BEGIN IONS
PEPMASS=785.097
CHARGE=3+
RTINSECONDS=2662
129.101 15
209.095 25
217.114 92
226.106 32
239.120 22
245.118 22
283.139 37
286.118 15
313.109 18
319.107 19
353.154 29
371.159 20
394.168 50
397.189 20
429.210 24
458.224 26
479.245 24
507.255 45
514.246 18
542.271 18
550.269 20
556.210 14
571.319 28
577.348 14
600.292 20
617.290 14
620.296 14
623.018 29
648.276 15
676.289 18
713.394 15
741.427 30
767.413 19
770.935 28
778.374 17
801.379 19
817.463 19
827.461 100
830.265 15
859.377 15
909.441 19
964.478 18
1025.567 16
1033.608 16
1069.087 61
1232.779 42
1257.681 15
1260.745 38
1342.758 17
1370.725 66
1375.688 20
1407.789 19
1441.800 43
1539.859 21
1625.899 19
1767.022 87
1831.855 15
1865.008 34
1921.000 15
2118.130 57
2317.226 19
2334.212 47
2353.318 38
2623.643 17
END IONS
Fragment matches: {"217.114": "y(2) +PT", "209.095": "b(2) +[-17.0265]-QP", "394.168": "b(4) +GQ", "507.255": "b(5) +L", "964.478": "b(9)", "1370.725": "b(12) +IRH", "1441.800": "b(13) +A", "770.935": "b(14)++ +V", "827.461": "b(15)++ +L", "1767.022": "b(16) +L", "1025.567": "b(19)++ +PAD", "1069.087": "b(20)++ +S", "283.139": "PGQ internal", "371.159": "PADS internal", "571.319": "PFNVI internal"}
Rank 1: [-17.0265]-QPGQLPFNVIRHAVLLPADSPT [near certain]
Elemental formula: C108H169N29O30; Bond coverage: 11 of 21; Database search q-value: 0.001; Species: Homo sapiens; Measured neutral mass: 2352.269 Da; Residues whose order the peaks leave open: Q1-P2, G3-Q4, P6-V9, I10-H12, P17-D19, P21-T22

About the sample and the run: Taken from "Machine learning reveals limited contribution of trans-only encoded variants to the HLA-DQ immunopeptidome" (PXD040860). Material from Homo sapiens was analysed. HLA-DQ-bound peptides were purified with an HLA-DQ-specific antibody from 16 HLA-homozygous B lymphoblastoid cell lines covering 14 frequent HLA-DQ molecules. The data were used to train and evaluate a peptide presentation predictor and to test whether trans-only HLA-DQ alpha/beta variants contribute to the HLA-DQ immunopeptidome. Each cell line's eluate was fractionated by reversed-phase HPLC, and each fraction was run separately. Recorded for this sample: run type: fraction series; strain: IHW09013; material: HLA-homozygous B lymphoblastoid cells; medium: RPMI with 15% fetal bovine serum and sodium pyruvate; extract: HLA-DQ-bound peptides (SPVL3 antibody affinity eluate); fraction: RP-HPLC fraction 26. These are peptides measured without any protease digest. The instrument used was TripleTOF 5600.